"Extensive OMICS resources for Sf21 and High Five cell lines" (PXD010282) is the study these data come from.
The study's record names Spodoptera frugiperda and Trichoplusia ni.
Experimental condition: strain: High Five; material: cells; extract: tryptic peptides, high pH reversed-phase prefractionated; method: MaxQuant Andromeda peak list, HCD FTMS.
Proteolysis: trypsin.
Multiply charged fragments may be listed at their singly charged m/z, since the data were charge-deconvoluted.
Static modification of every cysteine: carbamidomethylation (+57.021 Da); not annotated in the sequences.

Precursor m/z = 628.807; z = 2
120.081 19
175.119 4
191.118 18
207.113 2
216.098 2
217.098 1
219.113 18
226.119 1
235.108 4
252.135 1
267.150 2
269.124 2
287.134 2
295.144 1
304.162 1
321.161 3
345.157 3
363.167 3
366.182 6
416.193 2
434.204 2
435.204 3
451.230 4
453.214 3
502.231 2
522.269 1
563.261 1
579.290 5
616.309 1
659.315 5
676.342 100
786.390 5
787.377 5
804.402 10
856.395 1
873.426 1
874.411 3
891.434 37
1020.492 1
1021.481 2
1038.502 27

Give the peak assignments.
676.34 (y6+), 891.43 (y8+), 1038.50 (y9+), 120.08 (imm. F), 191.12 (a2+), 219.11 (b2+), 804.40 (y7+), 366.18 (b3+), 579.29 (y5+), 787.38 (y7-NH3+), 659.32 (y6-NH3+), 786.39 (y7-H2O+), 175.12 (y1+), 235.11 (FS internal), 451.23 (y3+), 363.17 (FSQ internal), 874.41 (y8-NH3+), 345.16 (FSQ-H2O internal), 435.20 (b4-H2O+), 453.21 (b4+), 267.15 (FF-CO internal), 1021.48 (y9-NH3+), 216.10 (SQ internal), 207.11 (FS-CO internal), 434.20 (y3-NH3+), 502.23 (PGAFE internal), 287.13 (y2-NH3+), 295.14 (FF internal), 217.10 (FS-H2O internal), 563.26 (b5-H2O+), 304.16 (y2+), 522.27 (y4+), 1020.49 (y9-H2O+), 873.43 (y8-H2O+), 226.12 (QP internal)

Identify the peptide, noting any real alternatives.
- AFFSQPGAFER - 99%

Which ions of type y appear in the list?
y1, y2, y3, y4, y5, y6, y7, y8 and y9.

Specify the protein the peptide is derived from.
Acyl-coenzyme A oxidase (LOC113508797, A0A7E5X5H0, Trichoplusia ni), residues 665 to 675.

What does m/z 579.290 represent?
m/z 579.290, ion y5+, the last 5 residues (GAFER), charge 1+.

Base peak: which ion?
You are looking at y6+ at m/z 676.342, which corresponds to the last 6 residues (PGAFER), charge 1+.